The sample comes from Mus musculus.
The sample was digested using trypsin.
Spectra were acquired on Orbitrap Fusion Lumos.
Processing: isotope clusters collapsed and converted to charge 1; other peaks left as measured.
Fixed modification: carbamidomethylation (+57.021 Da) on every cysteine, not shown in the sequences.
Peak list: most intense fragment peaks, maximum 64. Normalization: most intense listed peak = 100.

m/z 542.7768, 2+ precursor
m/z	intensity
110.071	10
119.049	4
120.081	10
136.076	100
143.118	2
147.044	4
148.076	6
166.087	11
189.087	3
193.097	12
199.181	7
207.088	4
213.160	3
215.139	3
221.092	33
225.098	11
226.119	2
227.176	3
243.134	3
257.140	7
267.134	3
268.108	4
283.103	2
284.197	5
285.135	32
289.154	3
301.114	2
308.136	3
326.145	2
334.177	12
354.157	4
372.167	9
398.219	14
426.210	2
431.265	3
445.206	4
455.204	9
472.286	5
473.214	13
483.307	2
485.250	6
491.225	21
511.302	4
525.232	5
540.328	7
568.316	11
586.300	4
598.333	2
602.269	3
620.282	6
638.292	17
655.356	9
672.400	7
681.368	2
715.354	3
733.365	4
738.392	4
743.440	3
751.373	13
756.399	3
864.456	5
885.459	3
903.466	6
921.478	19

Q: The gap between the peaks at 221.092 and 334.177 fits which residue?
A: Taking the difference yields 113.085, in agreement with leucine or isoleucine (L/I), residue mass 113.084.

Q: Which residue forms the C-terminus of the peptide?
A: F, phenylalanine.

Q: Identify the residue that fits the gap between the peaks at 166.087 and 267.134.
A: The residue matching the gap of 101.047 is threonine (T), residue mass 101.048.

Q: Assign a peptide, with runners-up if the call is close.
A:
1. YGLIFHSTF [high, 99%]

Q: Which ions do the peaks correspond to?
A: [(110.071, "imm H"), (120.081, "imm F"), (136.076, "imm Y"), (148.076, "y1-H2O"), (166.087, "y1"), (189.087, "ST internal"), (193.097, "a2"), (199.181, "LI-CO internal"), (207.088, "HS-H2O internal"), (221.092, "b2"), (225.098, "HS internal"), (227.176, "LI internal"), (257.140, "FH-CO internal"), (267.134, "y2"), (284.197, "GLI internal"), (285.135, "FH internal"), (308.136, "HST-H2O internal"), (326.145, "HST internal"), (334.177, "b3"), (354.157, "FHS-H2O internal"), (372.167, "FHS internal"), (398.219, "IFH internal"), (431.265, "GLIF internal"), (473.214, "y4-H2O"), (485.250, "IFHS internal"), (491.225, "y4"), (511.302, "LIFH internal"), (620.282, "y5-H2O"), (638.292, "y5"), (733.365, "y6-H2O"), (751.373, "y6"), (864.456, "y7"), (903.466, "y8-H2O"), (921.478, "y8")]

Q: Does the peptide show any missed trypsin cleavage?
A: No missed cleavages.

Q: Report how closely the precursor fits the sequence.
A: Expected m/z 542.7767; deviation +0.1 ppm.